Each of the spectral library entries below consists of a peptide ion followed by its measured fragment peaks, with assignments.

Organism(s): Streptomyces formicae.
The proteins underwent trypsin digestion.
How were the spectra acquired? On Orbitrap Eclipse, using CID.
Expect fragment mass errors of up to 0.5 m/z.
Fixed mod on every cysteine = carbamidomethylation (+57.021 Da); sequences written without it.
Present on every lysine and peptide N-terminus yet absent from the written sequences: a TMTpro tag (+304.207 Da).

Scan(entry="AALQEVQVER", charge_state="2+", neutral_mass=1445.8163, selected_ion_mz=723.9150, mz_array=[1319.7, 1318.7, 1293.5, 1292.7, 1292.2, 1291.7, 1290.7, 1289.7, 1288.5, 1287.6, 1286.6, 1285.7, 1274.6, 1273.7, 1272.7, 1218.6, 1217.7, 1143.6, 1142.6, 1072.6, 1072.2, 1071.5, 1044.7, 1044.1, 1043.6, 1000.5, 939.5, 916.5, 888.4, 887.4, 883.4, 882.5, 880.5, 818.3, 817.4, 781.4, 767.4, 759.6, 715.4, 714.9, 705.9, 701.4, 689.1, 688.5, 680.4, 666.4, 654.3, 653.9, 630.8, 630.3, 567.4, 566.2, 565.4, 560.4, 531.4, 508.4, 451.5, 447.3, 409.2, 404.3, 376.3, 375.9, 305.3, 230.1], intensity_array=[39, 14, 31, 175, 26, 999, 425, 51, 17, 43, 115, 33, 19, 40, 128, 19, 126, 39, 52, 22, 16, 160, 74, 14, 224, 60, 14, 54, 14, 59, 24, 223, 77, 16, 111, 132, 37, 15, 34, 143, 15, 16, 21, 53, 42, 101, 38, 60, 15, 100, 89, 15, 260, 64, 16, 15, 15, 91, 45, 148, 106, 15, 19, 19], label=["", "", "", "", "", "", "", "", "", "", "", "", "", "b9+ M+1", "b9+", "", "", "b8+", "", "", "", "y9+", "", "", "", "y8+", "", "b6+", "y7+ M+1", "y7+", "", "", "", "b5+ M+1", "b5+", "", "", "", "", "p-H2O++", "", "", "", "b4+", "", "", "", "", "", "y5+", "", "", "", "b3+", "", "", "", "b2+", "", "", "b1+", "", "", ""])
Estimated probability: 0.99

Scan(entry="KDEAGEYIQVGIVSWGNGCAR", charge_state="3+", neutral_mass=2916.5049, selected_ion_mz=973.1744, mz_array=[1517.9, 1516.8, 1515.8, 1514.8, 1405.7, 1404.7, 1403.7, 1383.2, 1382.7, 1382.2, 1381.7, 1381.2, 1380.6, 1380.2, 1379.6, 1379.1, 1277.6, 1276.7, 1275.6, 1178.6, 1177.6, 1176.6, 1120.4, 1119.6, 1050.6, 1050.1, 1049.6, 1041.1, 1007.5, 1007.1, 1006.4, 957.2, 956.5, 955.7, 955.3, 949.2, 943.1, 942.6, 942.1, 909.4, 908.4, 907.4, 901.1, 900.5, 900.0, 872.6, 872.0, 871.5, 823.0, 822.4, 821.9, 821.3, 820.3, 808.1, 758.5, 757.9, 702.4, 701.9, 701.3, 635.3, 634.3, 620.4, 619.9, 426.9], intensity_array=[71, 98, 79, 93, 91, 275, 282, 152, 350, 170, 215, 199, 83, 199, 249, 78, 99, 315, 317, 171, 684, 789, 85, 142, 80, 175, 103, 75, 304, 108, 962, 517, 309, 99, 68, 82, 119, 81, 85, 108, 373, 466, 128, 719, 494, 131, 792, 555, 280, 999, 756, 172, 257, 128, 443, 382, 68, 334, 449, 92, 189, 110, 142, 109], label=["y14+ M+1", "y14+", "b8+ M+1", "b8+", "", "y13+ M+1", "y13+", "", "", "", "", "", "", "", "", "", "", "y12+ M+1", "y12+", "", "y11+ M+1", "y11+", "y10+ M+1", "y10+", "", "b14++", "", "", "", "", "y9+", "", "b12++", "", "", "", "", "", "", "", "", "y8+", "", "", "b11++", "", "", "b10++", "", "b9++", "", "y7+ M+1", "y7+", "", "", "b8++", "", "", "b7++", "y6+ M+1", "y6+", "", "b6++", "b2++"])
Estimated probability: 0.99

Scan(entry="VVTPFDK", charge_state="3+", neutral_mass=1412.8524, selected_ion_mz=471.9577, mz_array=[848.5, 810.5, 777.5, 776.5, 718.4, 713.5, 692.3, 637.5, 634.3, 629.6, 628.7, 605.4, 604.4, 603.4, 586.4, 567.4, 566.4, 565.5, 503.3, 501.4, 500.4, 482.3, 466.0, 463.2, 462.6, 460.0, 457.7, 457.2, 456.8, 456.2, 454.2, 451.3, 425.3, 424.7, 415.8, 411.4, 410.8, 406.8, 406.2, 405.8, 405.3, 398.7, 398.2, 396.7, 390.7, 390.2, 388.5, 387.3, 361.8, 361.1, 360.2, 351.7, 351.2, 342.8, 342.2, 329.3, 328.2, 319.8, 319.2, 302.7, 293.6, 283.6, 217.2, 175.0], intensity_array=[14, 12, 16, 32, 16, 56, 14, 20, 34, 17, 14, 117, 663, 35, 41, 55, 330, 14, 73, 23, 33, 24, 61, 75, 101, 37, 61, 84, 33, 70, 66, 229, 56, 131, 44, 45, 71, 29, 192, 999, 88, 26, 51, 42, 31, 46, 33, 29, 13, 19, 146, 20, 148, 49, 149, 21, 16, 23, 30, 20, 14, 38, 13, 12], label=["", "y4+", "", "", "", "y3+", "", "", "", "", "", "b3+ M+1", "b3+", "", "b3-H2O+", "y2+ M+1", "y2+", "", "b2+", "", "", "b6++", "", "", "", "", "", "", "", "", "", "y1+", "", "b5++", "", "", "", "", "", "y4++", "", "", "", "", "", "", "", "", "", "", "", "", "b4++", "", "b4-H2O++", "", "", "", "", "", "", "", "", ""])
Estimated probability: 0.99